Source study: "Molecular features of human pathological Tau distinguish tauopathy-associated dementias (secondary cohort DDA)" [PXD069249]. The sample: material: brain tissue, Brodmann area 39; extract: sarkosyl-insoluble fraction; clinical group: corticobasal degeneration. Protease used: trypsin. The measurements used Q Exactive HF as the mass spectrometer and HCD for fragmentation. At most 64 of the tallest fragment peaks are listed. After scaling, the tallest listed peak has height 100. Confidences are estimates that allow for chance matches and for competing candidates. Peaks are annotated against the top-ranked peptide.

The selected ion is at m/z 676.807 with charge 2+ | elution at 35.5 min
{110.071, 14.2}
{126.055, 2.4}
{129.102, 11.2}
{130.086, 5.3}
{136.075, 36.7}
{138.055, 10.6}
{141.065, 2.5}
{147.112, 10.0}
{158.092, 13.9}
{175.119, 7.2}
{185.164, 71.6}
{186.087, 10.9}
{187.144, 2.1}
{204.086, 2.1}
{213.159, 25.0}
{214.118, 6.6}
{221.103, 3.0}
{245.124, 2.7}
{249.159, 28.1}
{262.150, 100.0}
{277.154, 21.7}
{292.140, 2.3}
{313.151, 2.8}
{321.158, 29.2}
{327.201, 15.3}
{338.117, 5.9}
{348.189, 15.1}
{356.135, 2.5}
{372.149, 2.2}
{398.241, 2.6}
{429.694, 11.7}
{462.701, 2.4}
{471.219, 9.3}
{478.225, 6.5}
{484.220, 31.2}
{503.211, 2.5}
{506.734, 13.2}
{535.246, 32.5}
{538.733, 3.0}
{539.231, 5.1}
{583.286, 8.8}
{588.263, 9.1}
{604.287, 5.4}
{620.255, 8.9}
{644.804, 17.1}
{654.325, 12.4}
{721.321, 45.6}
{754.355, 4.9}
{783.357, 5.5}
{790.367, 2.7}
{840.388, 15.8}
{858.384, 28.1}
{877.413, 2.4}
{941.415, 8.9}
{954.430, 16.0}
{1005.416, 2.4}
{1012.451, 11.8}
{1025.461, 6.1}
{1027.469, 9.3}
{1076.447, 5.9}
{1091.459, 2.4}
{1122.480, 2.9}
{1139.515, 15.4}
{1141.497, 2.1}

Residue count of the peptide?
11 residues long.

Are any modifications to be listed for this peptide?
Yes, this peptide has oxidation on M4.

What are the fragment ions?
175.119 y1, 262.150 y2, 478.225 y4, 535.246 y5, 721.321 y6, 858.384 y7, 429.694 y7++, 1005.416 y8, 503.211 y8++, 1076.447 y9, 538.733 y9++, 620.255 y10++, 277.154 b2, 348.189 b3, 1091.459 b9, 158.092 y1-NH3, 245.124 y2-NH3, 941.415 y8-CH4SO, 1012.451 y9-CH4SO, 506.734 y9-CH4SO++, 588.263 y10-CH4SO++, 249.159 a2, 644.804 prec-CH4SO++, 356.135 internal AM[+15.9949]H, 110.071 Imm-H, 136.075 Imm-Y

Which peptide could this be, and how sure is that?
IYAM[+15.9949]HWGTDSR - very high, 99%

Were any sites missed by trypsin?
It has none.